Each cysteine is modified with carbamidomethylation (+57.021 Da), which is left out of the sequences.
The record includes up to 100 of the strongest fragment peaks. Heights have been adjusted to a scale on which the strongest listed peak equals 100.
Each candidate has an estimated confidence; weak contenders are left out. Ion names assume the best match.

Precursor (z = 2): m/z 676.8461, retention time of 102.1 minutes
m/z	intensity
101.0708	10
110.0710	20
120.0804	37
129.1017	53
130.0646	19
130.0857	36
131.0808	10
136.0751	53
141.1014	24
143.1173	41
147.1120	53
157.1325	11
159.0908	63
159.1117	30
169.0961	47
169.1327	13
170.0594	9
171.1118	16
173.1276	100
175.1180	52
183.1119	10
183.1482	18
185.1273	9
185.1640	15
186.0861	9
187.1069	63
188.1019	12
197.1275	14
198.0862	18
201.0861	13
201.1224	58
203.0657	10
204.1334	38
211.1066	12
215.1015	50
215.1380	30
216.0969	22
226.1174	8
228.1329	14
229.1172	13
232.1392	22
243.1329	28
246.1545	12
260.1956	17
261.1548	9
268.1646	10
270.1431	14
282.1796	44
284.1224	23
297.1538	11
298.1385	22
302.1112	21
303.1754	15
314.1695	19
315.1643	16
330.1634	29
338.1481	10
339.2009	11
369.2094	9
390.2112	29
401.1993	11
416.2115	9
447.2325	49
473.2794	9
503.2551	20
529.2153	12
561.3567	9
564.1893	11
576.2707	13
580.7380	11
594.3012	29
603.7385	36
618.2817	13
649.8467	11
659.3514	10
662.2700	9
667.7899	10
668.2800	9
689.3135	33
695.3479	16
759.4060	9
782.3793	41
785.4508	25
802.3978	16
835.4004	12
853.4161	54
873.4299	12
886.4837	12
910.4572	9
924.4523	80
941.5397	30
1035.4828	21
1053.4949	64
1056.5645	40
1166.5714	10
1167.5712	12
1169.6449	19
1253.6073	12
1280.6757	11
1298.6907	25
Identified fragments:
* 120.08 = Imm-F
* 129.10 = y1-18
* 130.09 = y1-17
* 147.11 = y1
* 159.09 = Imm-W
* 159.11 = a2
* 169.10 = b2-18
* 187.11 = b2
* 204.13 = y2
* 282.18 = b3-18
* 314.17 = int IEA
* 330.16 = int SIE
* 390.21 = y3
* 401.20 = int SIEA
* 447.23 = y4
* 594.30 = y5
* 695.35 = y6
* 782.38 = y7
* 835.40 = y8-18
* 853.42 = y8
* 924.45 = y9
* 1035.48 = y10-18
* 1053.49 = y10
* 1166.57 = y11
* 1167.57 = y11+i
* 1253.61 = y12
Likeliest peptide: VSIEAASTFGWGK
How sure: confident
Formula: C62H93N15O19
Mass error: +0.3 ppm
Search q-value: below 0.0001

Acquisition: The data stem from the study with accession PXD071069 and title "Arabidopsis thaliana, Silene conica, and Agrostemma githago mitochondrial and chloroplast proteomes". The sample: organism: Arabidopsis thaliana; strain: Col-0; material: purified chloroplasts from rosette leaves; time: about 9 weeks after sowing; medium: potting mix, short day (10 h light); extract: PreOmics iST lysis, S-trap tryptic digest. Digestion: trypsin. Instrument: Q Exactive HF; fragmentation: HCD.